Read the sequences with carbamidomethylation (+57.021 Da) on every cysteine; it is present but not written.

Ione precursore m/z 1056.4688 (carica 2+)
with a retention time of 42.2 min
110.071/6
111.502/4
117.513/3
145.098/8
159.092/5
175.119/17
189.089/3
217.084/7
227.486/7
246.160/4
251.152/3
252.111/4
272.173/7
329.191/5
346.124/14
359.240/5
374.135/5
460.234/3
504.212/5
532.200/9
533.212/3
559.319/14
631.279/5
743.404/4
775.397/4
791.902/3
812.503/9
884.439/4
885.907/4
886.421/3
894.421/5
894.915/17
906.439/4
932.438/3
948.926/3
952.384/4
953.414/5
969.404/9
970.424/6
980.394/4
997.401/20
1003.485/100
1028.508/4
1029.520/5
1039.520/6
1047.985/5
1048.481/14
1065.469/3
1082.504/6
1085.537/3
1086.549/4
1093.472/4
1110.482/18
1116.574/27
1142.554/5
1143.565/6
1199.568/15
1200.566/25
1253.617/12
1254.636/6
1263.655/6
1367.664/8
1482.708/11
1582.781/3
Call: no confident match

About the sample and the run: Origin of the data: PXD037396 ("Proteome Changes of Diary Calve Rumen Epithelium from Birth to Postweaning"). The sample comes from Bos taurus. Experimental condition: strain: Holstein; material: rumen epithelium. enzyme=trypsin. Recorded with HCD fragmentation (instrument: Q Exactive HF).